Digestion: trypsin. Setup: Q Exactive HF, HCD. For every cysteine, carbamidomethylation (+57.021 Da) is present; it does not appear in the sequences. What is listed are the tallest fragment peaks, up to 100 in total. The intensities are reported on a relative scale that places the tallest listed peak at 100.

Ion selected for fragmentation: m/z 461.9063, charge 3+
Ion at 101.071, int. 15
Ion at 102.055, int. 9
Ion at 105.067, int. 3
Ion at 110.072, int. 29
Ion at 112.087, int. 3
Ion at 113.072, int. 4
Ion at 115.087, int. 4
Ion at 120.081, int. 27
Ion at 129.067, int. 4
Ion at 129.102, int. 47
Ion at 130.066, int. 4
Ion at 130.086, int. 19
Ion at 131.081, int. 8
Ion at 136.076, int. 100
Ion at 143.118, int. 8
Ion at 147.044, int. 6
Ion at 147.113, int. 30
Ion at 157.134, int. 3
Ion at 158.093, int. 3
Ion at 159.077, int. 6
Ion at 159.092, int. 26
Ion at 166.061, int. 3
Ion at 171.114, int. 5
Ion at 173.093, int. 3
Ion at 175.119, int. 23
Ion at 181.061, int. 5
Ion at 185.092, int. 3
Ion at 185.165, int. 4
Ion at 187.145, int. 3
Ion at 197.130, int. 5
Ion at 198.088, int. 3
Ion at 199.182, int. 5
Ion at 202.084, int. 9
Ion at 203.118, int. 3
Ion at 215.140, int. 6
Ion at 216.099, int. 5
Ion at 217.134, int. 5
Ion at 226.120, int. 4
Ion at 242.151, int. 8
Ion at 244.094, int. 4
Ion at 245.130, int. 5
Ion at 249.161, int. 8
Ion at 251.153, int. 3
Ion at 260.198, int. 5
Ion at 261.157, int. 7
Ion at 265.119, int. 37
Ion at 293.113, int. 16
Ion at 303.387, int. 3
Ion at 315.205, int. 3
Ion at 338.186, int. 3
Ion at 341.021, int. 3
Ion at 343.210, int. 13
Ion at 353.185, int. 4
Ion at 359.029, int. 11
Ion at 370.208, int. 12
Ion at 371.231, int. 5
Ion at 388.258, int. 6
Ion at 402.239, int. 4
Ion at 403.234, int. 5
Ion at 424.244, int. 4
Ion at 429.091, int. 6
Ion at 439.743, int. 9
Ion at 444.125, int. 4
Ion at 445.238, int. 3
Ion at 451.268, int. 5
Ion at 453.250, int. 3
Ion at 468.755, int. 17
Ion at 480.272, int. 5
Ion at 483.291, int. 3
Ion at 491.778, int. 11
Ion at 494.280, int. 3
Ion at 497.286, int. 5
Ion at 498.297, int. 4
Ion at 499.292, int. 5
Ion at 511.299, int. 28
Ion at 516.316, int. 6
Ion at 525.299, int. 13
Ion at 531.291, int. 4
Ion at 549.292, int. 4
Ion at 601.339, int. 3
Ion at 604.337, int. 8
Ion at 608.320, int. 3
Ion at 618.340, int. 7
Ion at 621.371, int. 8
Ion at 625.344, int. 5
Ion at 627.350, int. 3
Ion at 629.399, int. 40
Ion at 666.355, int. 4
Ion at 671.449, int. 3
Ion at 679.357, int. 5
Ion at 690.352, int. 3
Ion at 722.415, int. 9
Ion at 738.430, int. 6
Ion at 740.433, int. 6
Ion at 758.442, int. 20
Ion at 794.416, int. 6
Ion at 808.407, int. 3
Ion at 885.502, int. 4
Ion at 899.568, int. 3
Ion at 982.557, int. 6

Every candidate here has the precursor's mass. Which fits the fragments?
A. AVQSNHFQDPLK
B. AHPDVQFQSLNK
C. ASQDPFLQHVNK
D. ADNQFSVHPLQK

Option C. The b and y ions that match come to 3 for A, 3 for B, 11 for C and 2 for D.

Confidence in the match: 99%
Assigned peaks: imm(Q) (101.071); imm(H) (110.072); imm(F) (120.081); y1-18 (129.102); y1-17 (130.086); y2^2+ (131.081); y1 (147.113); b2 (159.077); y2 (261.157); y8^2+ (491.778); y4 (497.286); y9^2+ (549.292); y5-17 (608.320); y5 (625.344); y6 (738.430); y7 (885.502); y8 (982.557)